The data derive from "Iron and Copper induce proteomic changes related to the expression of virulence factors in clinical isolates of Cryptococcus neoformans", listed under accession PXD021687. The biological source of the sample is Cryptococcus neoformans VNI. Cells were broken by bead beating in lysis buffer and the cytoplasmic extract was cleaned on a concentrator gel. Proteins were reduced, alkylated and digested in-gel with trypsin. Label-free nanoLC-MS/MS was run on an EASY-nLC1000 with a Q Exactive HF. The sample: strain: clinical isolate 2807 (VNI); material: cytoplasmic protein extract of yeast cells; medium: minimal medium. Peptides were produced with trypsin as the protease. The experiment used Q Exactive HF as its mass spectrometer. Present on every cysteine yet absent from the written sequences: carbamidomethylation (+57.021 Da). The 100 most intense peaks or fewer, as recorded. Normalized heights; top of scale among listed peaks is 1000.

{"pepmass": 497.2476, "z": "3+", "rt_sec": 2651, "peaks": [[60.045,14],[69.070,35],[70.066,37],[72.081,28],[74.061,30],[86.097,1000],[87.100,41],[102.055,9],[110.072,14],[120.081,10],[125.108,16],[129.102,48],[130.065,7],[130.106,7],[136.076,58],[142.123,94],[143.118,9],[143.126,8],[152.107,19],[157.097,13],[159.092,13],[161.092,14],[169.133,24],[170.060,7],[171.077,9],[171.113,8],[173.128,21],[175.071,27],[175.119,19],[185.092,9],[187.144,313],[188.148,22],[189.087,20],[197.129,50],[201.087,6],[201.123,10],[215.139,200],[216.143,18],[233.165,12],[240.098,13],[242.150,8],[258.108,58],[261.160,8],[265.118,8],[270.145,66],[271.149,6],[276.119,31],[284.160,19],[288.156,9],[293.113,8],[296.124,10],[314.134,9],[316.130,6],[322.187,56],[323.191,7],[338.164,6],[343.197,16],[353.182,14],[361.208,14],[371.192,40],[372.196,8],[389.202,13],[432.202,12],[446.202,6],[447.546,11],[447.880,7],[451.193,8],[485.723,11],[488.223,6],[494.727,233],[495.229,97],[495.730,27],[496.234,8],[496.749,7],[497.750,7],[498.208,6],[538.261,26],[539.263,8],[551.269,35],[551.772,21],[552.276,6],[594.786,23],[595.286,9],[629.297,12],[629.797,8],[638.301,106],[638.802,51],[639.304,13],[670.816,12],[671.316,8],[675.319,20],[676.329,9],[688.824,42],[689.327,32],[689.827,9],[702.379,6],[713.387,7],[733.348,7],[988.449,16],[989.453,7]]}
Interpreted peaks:
ion	m/z
y1 +R	175.119
y2 +F	322.187
y4 +SE	538.261
y5 +H	675.319
y5^2+	338.164
y7^2+ +SE	446.202
y8 +P	988.449
y8^2+	494.727
y9^2+ +L	551.269
y10^2+ +S	594.786
y11^2+ +S	638.301
y12^2+ +T	688.824
b2 +IT	215.139
b4 +SS	389.202
y8-H2O^2+	485.723
y11-H2O^2+	629.297
b2-H2O	197.129
b3-H2O	284.160
b4-H2O	371.192
a2	187.144
a4	361.208
int. PS-CO	157.097
int. TS-CO	161.092
int. TS-H2O	171.077
int. SL-CO	173.128
int. SS	175.071
int. PS	185.092
int. TS	189.087
int. SL	201.123
int. TSS-H2O	258.108
int. SSL-H2O	270.145
int. TSS	276.119
int. SSL	288.156
int. PSE-H2O	296.124
int. PSE	314.134
int. PSEH	451.193
imm. S	60.045
imm. P	70.066
imm. T	74.061
imm. L/I	86.097
imm. E	102.055
imm. H	110.072
imm. F	120.081
imm. L/I M+1	87.100
a2 M+1	188.148
b2 M+1	216.143
int. SSL-H2O M+1	271.149
y2 M+1	323.191
b4-H2O M+1	372.196
y8^2+ M+1	495.229
y8^2+ M+2	495.730
y8^2+ M+3	496.234
y4 M+1	539.263
y9^2+ M+1	551.772
y9^2+ M+2	552.276
y10^2+ M+1	595.286
y11-H2O^2+ M+1	629.797
y11^2+ M+1	638.802
y11^2+ M+2	639.304
y12^2+ M+1	689.327
y12^2+ M+2	689.827
y8 M+1	989.453
ID: ITSSLPSEHSEFR
How sure: 0.99
Chemical formula: C64H100N18O23
Mass error: +0.1 ppm
Intensity explained: 84%
Source protein: Mannose-6-phosphate isomerase (CNAG_01341, J9VQA8)
Protein positions: 49-61
Species: Cryptococcus neoformans
Precursor neutral mass: 1488.721 Da
Order not shown by the fragments: S7-E8, S10-E11